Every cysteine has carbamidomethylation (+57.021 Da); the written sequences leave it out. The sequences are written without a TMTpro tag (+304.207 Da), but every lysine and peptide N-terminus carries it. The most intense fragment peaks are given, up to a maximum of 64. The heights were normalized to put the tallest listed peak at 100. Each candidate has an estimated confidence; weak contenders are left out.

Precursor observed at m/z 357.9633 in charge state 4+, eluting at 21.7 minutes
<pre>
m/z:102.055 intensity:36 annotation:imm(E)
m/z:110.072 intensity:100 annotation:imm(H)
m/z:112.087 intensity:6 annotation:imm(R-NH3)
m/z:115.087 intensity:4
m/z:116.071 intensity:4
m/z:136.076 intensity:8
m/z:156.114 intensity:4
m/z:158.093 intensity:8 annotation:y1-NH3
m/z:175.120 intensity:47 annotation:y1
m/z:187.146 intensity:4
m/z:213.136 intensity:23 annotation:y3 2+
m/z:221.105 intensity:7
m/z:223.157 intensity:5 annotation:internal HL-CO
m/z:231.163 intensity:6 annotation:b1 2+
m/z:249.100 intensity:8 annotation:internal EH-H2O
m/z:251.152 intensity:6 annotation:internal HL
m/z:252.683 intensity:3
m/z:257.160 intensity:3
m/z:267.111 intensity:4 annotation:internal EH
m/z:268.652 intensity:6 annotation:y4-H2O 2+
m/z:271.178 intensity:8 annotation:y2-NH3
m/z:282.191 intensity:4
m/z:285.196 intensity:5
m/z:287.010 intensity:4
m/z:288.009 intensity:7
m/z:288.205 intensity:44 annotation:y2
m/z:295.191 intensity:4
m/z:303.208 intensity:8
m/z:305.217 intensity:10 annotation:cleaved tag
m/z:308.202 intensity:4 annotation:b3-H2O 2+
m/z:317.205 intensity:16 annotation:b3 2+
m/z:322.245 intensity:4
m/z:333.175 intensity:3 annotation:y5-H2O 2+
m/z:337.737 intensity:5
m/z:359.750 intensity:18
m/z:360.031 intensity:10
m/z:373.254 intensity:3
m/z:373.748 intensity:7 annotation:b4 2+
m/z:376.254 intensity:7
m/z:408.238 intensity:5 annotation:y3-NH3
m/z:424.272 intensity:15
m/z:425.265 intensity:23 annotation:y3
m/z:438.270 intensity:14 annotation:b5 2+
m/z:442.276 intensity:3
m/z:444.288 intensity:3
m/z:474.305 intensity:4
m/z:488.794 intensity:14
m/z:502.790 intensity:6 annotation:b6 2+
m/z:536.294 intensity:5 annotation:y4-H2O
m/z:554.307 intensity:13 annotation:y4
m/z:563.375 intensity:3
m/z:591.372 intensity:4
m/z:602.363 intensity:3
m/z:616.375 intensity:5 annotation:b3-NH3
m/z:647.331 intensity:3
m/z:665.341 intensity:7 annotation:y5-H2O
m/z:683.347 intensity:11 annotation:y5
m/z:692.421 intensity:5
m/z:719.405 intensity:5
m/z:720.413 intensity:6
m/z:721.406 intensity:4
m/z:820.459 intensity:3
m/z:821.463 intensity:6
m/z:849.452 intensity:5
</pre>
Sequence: RATLEEHLR
Est. probability: 99%
PTMs: only the fixed ones
Chemical formula: C55[13C]7H106N18[15N]2O18
Cleavages seen: 7 of 8
Protein match: Centrosomal protein of 170 kDa (Cep170, Q6A065)
Precursor neutral mass: 1427.824 Da

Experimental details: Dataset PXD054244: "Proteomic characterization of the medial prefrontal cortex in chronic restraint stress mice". The analysed material came from Mus musculus. Recorded for this sample: material: medial prefrontal cortex. Digestion of the proteins employed trypsin. Instrument | Orbitrap Fusion Lumos.